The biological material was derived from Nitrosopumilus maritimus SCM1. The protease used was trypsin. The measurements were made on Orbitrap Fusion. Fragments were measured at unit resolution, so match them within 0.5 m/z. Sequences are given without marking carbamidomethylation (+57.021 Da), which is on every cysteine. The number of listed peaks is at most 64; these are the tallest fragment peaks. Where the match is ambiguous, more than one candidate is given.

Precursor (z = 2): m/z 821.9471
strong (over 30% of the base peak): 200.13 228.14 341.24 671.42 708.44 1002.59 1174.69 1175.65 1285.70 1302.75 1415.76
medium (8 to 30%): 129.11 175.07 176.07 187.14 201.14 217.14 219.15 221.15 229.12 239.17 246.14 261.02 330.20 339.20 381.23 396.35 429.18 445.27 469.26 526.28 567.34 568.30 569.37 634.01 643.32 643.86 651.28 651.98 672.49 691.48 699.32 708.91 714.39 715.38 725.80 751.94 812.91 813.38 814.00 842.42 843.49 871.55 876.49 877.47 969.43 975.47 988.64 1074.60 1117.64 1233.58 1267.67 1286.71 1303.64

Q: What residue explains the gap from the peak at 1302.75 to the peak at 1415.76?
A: A difference of 113.01 is observed; it matches leucine or isoleucine (L/I), residue mass 113.08.

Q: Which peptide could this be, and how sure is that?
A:
  NLLQGDMSLPEGLKK (confidence 99%)

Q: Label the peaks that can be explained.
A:
y1-H2O	129.11
a2	200.13
b2	228.14
b3	341.24
y4	445.27
b4	469.26
b5	526.28
y12^2	651.98
y6	671.42
y6 iso1	672.49
y13^2	708.44
parent-H2O^2	812.91
b8-NH3	842.42
y8	871.55
y9	1002.59
y10	1117.64
y11	1174.69
y11 iso1	1175.65
y12-NH3	1285.70
y12-NH3 iso1	1286.71
y12	1302.75
y12 iso1	1303.64
y13	1415.76